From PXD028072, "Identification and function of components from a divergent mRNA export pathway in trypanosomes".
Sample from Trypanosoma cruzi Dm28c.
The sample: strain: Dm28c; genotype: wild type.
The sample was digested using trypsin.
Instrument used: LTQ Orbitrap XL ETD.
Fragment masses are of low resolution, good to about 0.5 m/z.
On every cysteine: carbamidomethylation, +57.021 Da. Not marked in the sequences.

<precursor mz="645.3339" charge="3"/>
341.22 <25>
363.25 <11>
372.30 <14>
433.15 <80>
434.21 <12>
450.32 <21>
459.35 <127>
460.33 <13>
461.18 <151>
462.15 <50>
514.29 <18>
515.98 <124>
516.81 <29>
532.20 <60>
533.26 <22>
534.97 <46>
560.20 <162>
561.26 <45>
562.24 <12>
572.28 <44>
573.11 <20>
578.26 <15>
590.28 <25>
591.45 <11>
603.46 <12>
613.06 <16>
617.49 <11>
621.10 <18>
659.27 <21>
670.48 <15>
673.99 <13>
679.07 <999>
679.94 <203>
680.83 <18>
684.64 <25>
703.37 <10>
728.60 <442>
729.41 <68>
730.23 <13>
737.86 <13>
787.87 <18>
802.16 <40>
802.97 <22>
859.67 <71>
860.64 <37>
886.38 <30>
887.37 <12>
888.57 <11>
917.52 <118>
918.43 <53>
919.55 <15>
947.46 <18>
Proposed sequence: ESDFVVNILPGTEETKR 99%
Modified residues: none; Formula: C84H136N22O30; Calculated monoisotopic mass: 1932.9793 Da; Mass error: +0.3 ppm; Share of listed intensity explained: 72%; Backbone bonds with an ion: 7 of 16; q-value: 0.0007; Protein match: D-isomer specific 2-hydroxyacid dehydrogenase-protein (TCDM_03590, V5B3E2); Location: 213-229; Stretches of unproven order: E1-S2, V6-N7, P10-R17
Identified fragments: 679.07 y12^2; 728.60 y13^2; 560.20 b5-H2O; 461.18 b4-H2O; 459.35 y8^2; 515.98 y9^2; 917.52 y8; 859.67 y15^2; 918.43 y8 iso1; 462.15 b4-H2O iso1; 561.26 b5-H2O iso1; 572.28 y10^2; 802.16 y14^2; 886.38 b8-H2O; 659.27 b6-H2O; 887.37 b8-H2O iso1